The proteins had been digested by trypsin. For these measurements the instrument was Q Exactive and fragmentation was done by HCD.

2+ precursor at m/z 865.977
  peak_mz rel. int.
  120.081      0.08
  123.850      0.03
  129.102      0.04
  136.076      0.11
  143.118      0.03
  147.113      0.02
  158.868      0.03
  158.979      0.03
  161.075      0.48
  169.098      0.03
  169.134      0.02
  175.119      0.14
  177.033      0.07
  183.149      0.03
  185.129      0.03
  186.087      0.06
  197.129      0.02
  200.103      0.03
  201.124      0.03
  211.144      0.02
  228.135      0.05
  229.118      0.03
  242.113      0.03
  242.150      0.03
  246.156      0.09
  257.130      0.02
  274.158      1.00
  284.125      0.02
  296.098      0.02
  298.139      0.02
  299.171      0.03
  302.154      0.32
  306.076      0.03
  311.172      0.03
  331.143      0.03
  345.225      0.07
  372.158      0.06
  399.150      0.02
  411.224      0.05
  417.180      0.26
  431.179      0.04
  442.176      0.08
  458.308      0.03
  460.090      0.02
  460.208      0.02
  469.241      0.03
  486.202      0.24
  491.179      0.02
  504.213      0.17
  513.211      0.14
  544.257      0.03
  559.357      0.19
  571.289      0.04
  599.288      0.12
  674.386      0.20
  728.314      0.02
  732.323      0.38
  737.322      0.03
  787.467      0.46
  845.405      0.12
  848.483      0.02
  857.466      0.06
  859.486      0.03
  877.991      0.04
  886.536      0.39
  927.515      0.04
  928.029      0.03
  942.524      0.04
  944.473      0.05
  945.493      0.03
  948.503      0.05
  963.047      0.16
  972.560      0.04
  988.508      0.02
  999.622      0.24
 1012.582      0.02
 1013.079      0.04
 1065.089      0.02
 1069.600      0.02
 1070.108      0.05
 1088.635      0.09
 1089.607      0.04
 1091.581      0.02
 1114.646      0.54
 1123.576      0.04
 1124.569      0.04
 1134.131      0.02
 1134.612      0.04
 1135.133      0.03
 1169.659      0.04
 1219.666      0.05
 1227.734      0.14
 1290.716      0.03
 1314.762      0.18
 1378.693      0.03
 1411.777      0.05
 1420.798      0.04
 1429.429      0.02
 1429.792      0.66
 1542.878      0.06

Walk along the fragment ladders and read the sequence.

Precursor record: m/z 865.977 | charge 2+ | neutral mass 1729.939 Da.

y series | from C-terminus | start H2O + H+ (19.018):
y1 175.119: +156.101 = R
y2 246.156: +71.037 = A
y3 345.225: +99.069 = V
y4 458.308: +113.083 = L/I
y5 559.357: +101.049 = T
y6 674.386: +115.029 = D
y7 787.467: +113.081 = L/I
y8 886.536: +99.069 = V
y9 999.622: +113.086 = L/I
y10 1114.646: +115.024 = D
y11 1227.734: +113.088 = L/I
y12 1314.762: +87.028 = S
y13 1429.792: +115.030 = D
y14 1542.878: +113.086 = L/I
Step from the last y ion to MH+: 188.07 = M with the terminal +57.02

b fragments, read from the N-terminus, starting with one proton (1.007):
b 302.154: +301.147 = an open gap
b 417.180: +115.026 = D
b 504.213: +87.033 = S
b 732.323: +228.110 = a gap that fits D + L/I, or E + V, or M + P (order open)
b 845.405: +113.082 = L/I
b 944.473: +99.068 = V

Spectrum assigned to (cam)-MIDSLDLVIDTIVAR (calc. 1729.928 Da). The ladders do not distinguish L from I.

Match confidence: 85%
Competing matches: M(cam)IDSLDLVIDTIVAR, 5%
Matched peaks, taking the likeliest candidate: a2 (274.158); y13 (1429.792); y10 (1114.646); a1 (161.075); y7 (787.467); y8 (886.536); b6 (732.323); b2 (302.154); b3 (417.180); b4-H2O (486.202); y9 (999.622); y6 (674.386); y5 (559.357); y12 (1314.762); b4 (504.213); y1 (175.119); y11 (1227.734); b5-H2O (599.288); b7 (845.405); y2 (246.156); y3 (345.225); y14 (1542.878); p-NH3^2 (857.466); y13-H2O (1411.777); b8 (944.473); int DSLD (431.179); y4 (458.308); int SL (201.124); int ID (229.118)